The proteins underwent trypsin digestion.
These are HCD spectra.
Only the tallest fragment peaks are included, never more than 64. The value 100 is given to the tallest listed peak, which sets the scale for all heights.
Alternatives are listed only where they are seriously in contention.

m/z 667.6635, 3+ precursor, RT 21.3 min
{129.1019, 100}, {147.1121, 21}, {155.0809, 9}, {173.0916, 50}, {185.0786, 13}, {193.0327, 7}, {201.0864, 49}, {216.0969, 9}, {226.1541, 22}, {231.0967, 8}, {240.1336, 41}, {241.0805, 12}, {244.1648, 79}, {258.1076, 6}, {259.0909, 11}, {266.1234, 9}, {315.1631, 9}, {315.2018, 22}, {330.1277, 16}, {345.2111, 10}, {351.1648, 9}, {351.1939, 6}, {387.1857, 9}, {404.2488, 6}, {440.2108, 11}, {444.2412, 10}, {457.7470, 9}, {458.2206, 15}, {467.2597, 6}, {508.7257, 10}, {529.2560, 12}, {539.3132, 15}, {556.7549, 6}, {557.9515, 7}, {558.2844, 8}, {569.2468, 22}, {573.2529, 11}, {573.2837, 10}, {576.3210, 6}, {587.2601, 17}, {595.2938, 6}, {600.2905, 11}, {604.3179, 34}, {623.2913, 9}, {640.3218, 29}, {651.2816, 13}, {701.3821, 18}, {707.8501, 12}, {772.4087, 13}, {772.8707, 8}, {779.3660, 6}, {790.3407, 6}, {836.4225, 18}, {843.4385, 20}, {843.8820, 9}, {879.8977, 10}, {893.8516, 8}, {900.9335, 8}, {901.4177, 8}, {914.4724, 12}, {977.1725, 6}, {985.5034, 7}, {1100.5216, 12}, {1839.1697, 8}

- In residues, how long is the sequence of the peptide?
  It contains 19 residues.

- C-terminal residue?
  Lysine, i.e. K.

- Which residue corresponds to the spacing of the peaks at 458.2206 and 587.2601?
  For a gap of 129.0395, the match is glutamate (E), with residue mass 129.0426.

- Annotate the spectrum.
  y1-18 = 129.1019 | y2 = 244.1648 | a2 = 173.0916 | b2 = 201.0864 | y3 = 315.2018 | b5-18 = 569.2468 | y2-18 = 226.1541 | y1 = 147.1121 | y8 = 843.4385 | y6 = 701.3821 | y16^2+ = 836.4225 | b5 = 587.2601 | b3 = 330.1277 | b4 = 458.2206 | y7 = 772.4087 | int(EE-18) = 241.0805 | y14^2+ = 707.8501 | y9 = 914.4724 | b4-18 = 440.2108 | int(EE) = 259.0909 | y4 = 444.2412 | y5 = 573.2837 | b9^2+ = 508.7257 | b16^2+ = 843.8820 | y9^2+ = 457.7470 | int(KEG) = 315.1631 | int(EEK) = 387.1857 | y17^2+ = 900.9335 | y16^3+ M+1 = 558.2844 | b8 = 901.4177 | int(EE-28) = 231.0967 | y16^3+ = 557.9515 | y10 = 985.5034 | int(DAA) = 258.1076 | b15^2+ = 779.3660 | y6^2+ = 351.1939

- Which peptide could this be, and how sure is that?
  AEEKEGEKDAAAAKEEAPK
Match confidence: confident, 99%